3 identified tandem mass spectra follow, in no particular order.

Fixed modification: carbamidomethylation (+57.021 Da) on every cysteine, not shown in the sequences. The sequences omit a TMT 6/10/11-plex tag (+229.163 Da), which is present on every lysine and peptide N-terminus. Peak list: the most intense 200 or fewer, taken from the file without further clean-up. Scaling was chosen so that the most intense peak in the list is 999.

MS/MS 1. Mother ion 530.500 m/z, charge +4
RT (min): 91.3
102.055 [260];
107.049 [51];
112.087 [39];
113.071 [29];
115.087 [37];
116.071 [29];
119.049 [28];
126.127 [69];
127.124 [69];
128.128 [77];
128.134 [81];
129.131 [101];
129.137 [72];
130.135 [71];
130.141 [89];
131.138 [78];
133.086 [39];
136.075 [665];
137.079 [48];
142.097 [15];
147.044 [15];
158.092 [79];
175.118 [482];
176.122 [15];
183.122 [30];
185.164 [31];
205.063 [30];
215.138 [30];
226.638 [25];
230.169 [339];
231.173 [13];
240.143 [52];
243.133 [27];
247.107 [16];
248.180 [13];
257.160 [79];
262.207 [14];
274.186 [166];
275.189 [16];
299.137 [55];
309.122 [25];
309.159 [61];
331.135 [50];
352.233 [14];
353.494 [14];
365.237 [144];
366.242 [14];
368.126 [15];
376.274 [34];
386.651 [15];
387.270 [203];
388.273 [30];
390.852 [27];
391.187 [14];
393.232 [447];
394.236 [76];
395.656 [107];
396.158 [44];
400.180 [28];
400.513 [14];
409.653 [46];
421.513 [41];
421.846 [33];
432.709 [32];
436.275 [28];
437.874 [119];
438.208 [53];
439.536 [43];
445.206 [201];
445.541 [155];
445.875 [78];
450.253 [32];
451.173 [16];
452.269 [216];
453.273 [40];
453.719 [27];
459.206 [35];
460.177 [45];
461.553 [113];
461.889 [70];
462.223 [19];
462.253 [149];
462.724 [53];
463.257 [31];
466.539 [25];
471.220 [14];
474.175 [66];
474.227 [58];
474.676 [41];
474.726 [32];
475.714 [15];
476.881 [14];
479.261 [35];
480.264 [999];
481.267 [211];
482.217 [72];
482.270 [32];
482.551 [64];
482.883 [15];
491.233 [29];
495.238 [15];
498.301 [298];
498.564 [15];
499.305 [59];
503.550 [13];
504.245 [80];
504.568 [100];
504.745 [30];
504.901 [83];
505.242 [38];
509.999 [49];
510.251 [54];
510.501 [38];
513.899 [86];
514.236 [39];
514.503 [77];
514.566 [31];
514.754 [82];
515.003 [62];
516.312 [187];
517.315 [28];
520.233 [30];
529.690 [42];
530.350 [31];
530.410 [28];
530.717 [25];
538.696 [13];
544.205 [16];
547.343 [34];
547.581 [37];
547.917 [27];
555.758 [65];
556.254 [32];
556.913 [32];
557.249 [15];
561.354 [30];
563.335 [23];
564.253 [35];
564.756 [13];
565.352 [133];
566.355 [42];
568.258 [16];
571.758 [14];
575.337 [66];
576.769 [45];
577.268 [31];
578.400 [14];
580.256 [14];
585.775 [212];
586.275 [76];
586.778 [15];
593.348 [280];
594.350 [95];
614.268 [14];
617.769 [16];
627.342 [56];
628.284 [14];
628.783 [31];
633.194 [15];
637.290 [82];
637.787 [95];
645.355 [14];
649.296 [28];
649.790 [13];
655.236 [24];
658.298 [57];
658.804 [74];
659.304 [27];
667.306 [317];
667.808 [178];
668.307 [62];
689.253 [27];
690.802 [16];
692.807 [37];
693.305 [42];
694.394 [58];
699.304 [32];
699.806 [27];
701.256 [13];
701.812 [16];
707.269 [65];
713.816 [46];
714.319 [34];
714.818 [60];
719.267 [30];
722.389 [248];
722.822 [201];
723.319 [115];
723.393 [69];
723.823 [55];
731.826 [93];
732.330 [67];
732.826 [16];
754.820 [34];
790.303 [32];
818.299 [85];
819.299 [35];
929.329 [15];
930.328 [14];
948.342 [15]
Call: YSLEYYM[Oxidation]GLAEELVR and a calcium ion in place of two protons (+37.947 Da), position not fixed by the fragments [probable, 90%]
Assignments:
ion	m/z
y1	175.12
y2	274.19
y3	387.27
y4	516.31
y8++	462.72
y10++	617.77
y11++	699.30
b1	393.23
b2	480.26
b3	593.35
b4	722.39
y1-NH3	158.09
y2-NH3	257.16
y4-H2O	498.30
y8-H2O++	453.72
y10-CH4SO++	585.78
y11-CH4SO++	667.31
y12-H2O++	754.82
b2-H2O	462.25
b3-H2O	575.34
a1	365.24
a2	452.27
a3	565.35
a4	694.39
prec-CH4SO++++	514.50
int M[Oxidation]G	205.06
int LE-CO	215.14
int LE	243.13
int YM[Oxidation]G	368.13
immonium E	102.06
immonium R-NH3	112.09
immonium Y	136.08
intact tag	230.17
tag reporter	126.13
tag reporter	127.12
tag reporter	128.13
tag reporter	128.13
tag reporter	129.13
tag reporter	129.14
tag reporter	130.14
tag reporter	130.14
tag reporter	131.14
immonium Y isotope	137.08
y1 isotope	176.12
intact tag isotope	231.17
y2 isotope	275.19
a1 isotope	366.24
y3 isotope	388.27
b1 isotope	394.24
a2 isotope	453.27
b2-H2O isotope	463.26
b2 isotope	481.27
b2 2nd isotope	482.27
y4-H2O isotope	499.31
prec-CH4SO++++ isotope	514.75
prec-CH4SO++++ 2nd isotope	515.00
y4 isotope	517.32
a3 isotope	566.36
y10-CH4SO++ isotope	586.28
y10-CH4SO++ 2nd isotope	586.78
b3 isotope	594.35
y11-CH4SO++ isotope	667.81
y11-CH4SO++ 2nd isotope	668.31
y11++ isotope	699.81
b4 isotope	723.39

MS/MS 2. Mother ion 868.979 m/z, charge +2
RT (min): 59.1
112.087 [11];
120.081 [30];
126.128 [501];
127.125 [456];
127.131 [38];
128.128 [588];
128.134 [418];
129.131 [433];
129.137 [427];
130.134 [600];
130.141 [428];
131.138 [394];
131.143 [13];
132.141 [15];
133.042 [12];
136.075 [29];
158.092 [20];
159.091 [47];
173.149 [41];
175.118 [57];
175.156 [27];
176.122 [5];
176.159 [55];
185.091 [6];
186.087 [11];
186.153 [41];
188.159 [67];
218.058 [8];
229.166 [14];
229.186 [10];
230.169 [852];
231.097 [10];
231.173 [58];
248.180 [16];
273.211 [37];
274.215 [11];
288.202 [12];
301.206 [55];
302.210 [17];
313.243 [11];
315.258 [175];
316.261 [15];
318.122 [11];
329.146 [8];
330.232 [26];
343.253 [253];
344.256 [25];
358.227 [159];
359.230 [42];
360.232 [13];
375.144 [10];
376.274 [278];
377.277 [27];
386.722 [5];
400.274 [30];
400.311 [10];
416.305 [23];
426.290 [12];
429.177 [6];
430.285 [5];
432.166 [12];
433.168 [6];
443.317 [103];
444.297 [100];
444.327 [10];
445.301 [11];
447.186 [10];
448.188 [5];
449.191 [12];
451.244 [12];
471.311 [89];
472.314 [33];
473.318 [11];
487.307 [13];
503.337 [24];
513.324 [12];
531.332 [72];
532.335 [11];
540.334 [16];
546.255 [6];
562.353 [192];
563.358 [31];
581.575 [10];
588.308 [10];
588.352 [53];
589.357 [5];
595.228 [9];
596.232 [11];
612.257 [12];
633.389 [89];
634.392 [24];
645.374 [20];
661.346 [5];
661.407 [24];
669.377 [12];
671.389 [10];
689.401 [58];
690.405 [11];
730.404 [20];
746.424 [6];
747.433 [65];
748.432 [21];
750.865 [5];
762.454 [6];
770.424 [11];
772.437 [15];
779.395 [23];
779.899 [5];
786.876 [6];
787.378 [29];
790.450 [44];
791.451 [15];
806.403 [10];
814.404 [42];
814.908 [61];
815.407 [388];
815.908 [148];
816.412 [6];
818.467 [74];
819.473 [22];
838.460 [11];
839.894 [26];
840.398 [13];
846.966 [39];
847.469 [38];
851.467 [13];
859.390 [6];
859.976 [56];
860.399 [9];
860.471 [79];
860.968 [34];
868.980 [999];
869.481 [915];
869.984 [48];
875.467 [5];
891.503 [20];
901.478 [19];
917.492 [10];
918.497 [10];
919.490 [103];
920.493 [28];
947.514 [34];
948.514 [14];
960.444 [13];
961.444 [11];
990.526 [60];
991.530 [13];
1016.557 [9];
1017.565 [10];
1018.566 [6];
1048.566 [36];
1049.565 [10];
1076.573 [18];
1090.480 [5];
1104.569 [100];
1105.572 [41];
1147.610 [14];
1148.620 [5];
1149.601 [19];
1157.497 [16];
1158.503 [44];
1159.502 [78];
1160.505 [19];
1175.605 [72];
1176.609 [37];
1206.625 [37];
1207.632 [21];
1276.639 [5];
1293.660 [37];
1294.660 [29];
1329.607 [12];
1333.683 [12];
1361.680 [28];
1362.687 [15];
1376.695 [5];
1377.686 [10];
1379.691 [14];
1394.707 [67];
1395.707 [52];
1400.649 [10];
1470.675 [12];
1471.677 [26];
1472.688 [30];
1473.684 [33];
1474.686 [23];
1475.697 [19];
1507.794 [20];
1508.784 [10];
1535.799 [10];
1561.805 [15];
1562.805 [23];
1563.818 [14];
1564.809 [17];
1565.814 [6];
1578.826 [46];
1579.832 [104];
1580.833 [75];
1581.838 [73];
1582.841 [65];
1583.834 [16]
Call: LTSGTTEANAWK [confident, 99%]
Mods: only the fixed ones; Monoisotopic mass: 1735.9510 Da; Share of listed intensity explained: 76%; Backbone bonds with an ion: 11 of 11; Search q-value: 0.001; Order taken from the database: none
Assignments:
ion	m/z
y1	376.27
y2	562.35
y3	633.39
y4	747.43
y5	818.47
y6	947.51
y7	1048.57
y8	1149.60
y9	1206.63
y10	1293.66
y11	1394.71
b1	343.25
b2	444.30
b3	531.33
b4	588.35
b5	689.40
b6	790.45
b7	919.49
b8	990.53
b9	1104.57
b10	1175.61
b11	1361.68
y4-NH3	730.40
y10-NH3	1276.64
y11-H2O	1376.70
y11-NH3	1377.69
b2-H2O	426.29
b3-H2O	513.32
b5-H2O	671.39
b6-H2O	772.44
b7-H2O	901.48
a1	315.26
a2	416.31
a3	503.34
a5	661.41
a6	762.45
a9	1076.57
a10	1147.61
a11	1333.68
prec-H2O++	859.98
prec-NH3++	860.47
prec++	868.98
int AN-CO	158.09
int AN	186.09
int TE	231.10
immonium W	159.09
intact tag	230.17
tag reporter	126.13
tag reporter	127.13
tag reporter	127.13
tag reporter	128.13
tag reporter	128.13
tag reporter	129.13
tag reporter	129.14
tag reporter	130.13
tag reporter	130.14
tag reporter	131.14
tag reporter	131.14
tag reporter isotope	132.14
intact tag isotope	231.17
a1 isotope	316.26
b1 isotope	344.26
y1 isotope	377.28
b2 isotope	445.30
b3 isotope	532.34
y2 isotope	563.36
b4 isotope	589.36
y3 isotope	634.39
b5 isotope	690.41
y4 isotope	748.43
b6 isotope	791.45
y5 isotope	819.47
prec-NH3++ isotope	860.97
prec++ isotope	869.48
prec++ 2nd isotope	869.98
b7 isotope	920.49
y6 isotope	948.51
b8 isotope	991.53
y7 isotope	1049.57
b9 isotope	1105.57
a10 isotope	1148.62
b10 isotope	1176.61
y9 isotope	1207.63
y10 isotope	1294.66
b11 isotope	1362.69
y11 isotope	1395.71

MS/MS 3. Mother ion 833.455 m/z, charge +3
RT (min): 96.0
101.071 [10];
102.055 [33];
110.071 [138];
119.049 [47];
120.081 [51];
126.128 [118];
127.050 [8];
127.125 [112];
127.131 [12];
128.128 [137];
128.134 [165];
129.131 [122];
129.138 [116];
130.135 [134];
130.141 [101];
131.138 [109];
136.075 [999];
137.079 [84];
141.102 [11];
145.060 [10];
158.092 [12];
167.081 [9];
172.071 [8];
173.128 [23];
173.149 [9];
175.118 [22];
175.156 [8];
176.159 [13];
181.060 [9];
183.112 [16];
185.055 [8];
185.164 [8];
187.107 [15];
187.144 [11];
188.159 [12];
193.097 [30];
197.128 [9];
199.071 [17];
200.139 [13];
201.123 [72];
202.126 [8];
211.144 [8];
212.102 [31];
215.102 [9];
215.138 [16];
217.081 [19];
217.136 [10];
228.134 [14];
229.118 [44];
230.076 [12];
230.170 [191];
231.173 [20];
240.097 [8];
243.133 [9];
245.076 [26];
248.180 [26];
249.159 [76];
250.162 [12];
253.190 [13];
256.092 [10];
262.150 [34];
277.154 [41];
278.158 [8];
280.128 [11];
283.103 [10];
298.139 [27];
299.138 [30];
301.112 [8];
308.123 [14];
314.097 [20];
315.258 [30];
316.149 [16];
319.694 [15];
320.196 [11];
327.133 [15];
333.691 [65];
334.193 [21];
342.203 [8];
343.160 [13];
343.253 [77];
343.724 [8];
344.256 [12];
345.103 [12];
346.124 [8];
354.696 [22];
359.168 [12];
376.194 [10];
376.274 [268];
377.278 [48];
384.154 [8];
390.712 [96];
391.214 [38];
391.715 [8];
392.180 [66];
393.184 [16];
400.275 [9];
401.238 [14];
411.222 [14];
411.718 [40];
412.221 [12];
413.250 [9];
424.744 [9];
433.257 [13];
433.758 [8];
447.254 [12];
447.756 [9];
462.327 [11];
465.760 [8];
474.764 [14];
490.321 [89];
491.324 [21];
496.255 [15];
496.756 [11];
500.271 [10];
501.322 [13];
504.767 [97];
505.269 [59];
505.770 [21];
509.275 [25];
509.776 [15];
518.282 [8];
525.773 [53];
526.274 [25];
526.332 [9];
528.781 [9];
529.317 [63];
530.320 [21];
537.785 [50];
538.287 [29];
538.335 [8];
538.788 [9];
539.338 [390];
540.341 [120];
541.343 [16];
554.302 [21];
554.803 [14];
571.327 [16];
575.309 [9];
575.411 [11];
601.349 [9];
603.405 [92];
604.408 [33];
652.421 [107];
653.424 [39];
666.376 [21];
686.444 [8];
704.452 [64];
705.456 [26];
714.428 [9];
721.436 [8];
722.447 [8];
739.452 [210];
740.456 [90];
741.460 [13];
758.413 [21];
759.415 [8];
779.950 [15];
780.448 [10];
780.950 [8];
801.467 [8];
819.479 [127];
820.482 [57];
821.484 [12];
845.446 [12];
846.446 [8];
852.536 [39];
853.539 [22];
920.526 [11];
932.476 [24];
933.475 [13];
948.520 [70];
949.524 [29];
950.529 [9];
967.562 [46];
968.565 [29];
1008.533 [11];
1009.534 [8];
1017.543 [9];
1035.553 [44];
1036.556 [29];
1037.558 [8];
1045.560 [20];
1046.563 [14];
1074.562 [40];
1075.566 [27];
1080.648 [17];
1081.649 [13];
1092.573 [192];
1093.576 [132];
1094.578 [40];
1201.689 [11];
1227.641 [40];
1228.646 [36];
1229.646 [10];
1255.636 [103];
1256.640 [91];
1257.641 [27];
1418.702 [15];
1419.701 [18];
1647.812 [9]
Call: LFLTN[Deamidated]ESGYYLDISLYK [confident, 99%]
Mods: deamidation on N5; Monoisotopic mass: 2497.3398 Da; Share of listed intensity explained: 76%; Backbone bonds with an ion: 16 of 16; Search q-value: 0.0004; Order taken from the database: none
Assignments:
ion	m/z
y1	376.27
y2	539.34
y3	652.42
y4	739.45
y5	852.54
y6	967.56
y7	1080.65
b1	343.25
b2	490.32
b3	603.41
b4	704.45
b5	819.48
b6	948.52
b7	1035.55
b8	1092.57
b9	1255.64
b10	1418.70
y4-H2O	721.44
b4-H2O	686.44
b5-H2O	801.47
b7-H2O	1017.54
b8-H2O	1074.56
a1	315.26
a2	462.33
a3	575.41
a6	920.53
a9	1227.64
int SG-H2O	127.05
int SG	145.06
int IS-CO	173.13
int IS-H2O	183.11
int LT-CO	187.14
int LT-H2O	197.13
int TN[Deamidated]-H2O	199.07
int IS	201.12
int LT	215.14
int TN[Deamidated]	217.08
int LD	229.12
int N[Deamidated]E	245.08
int YL-CO	249.16
int YL	277.15
int DIS-H2O	298.14
int YY-CO	299.14
int SGY	308.12
int DIS	316.15
int YY	327.13
int LDI	342.20
int TN[Deamidated]E	346.12
int GYY	384.15
int YLD	392.18
immonium E	102.06
immonium F	120.08
immonium Y	136.08
intact tag	230.17
tag reporter	126.13
tag reporter	127.13
tag reporter	127.13
tag reporter	128.13
tag reporter	128.13
tag reporter	129.13
tag reporter	129.14
tag reporter	130.14
tag reporter	130.14
tag reporter	131.14
immonium Y isotope	137.08
int IS isotope	202.13
intact tag isotope	231.17
int YL-CO isotope	250.16
int YL isotope	278.16
b1 isotope	344.26
y1 isotope	377.28
int YLD isotope	393.18
b2 isotope	491.32
y2 isotope	540.34
y2 2nd isotope	541.34
b3 isotope	604.41
y3 isotope	653.42
b4 isotope	705.46
y4 isotope	740.46
y4 2nd isotope	741.46
b5 isotope	820.48
b5 2nd isotope	821.48
y5 isotope	853.54
b6 isotope	949.52
b6 2nd isotope	950.53
y6 isotope	968.57
b7 isotope	1036.56
b7 2nd isotope	1037.56
b8-H2O isotope	1075.57
y7 isotope	1081.65
b8 isotope	1093.58
b8 2nd isotope	1094.58
a9 isotope	1228.65
a9 2nd isotope	1229.65
b9 isotope	1256.64
b9 2nd isotope	1257.64
b10 isotope	1419.70

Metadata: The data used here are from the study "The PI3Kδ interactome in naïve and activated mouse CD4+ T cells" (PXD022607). Origin (species): Mus musculus. Affinity purification of biotin-tagged PI3K p110δ from primary mouse CD4+ T cells, compared with control purifications from BirA-only mice, identifies the p110δ interactome. Purifications from unstimulated and TCR-stimulated cells were compared, and the interactome of naïve CD4+ T cells was compared with that of IL-2-expanded T cell blasts. Three independent experiments were TMT10plex-labelled and pooled. Recorded for this sample: material: CD4+ T cell blasts; extract: streptavidin affinity purification; mixed: p110δ-AviTag vs control pull-down, unstimulated vs TCR-stimulated. The proteins had been digested by trypsin. MS/MS on Q Exactive Plus, fragmentation by HCD.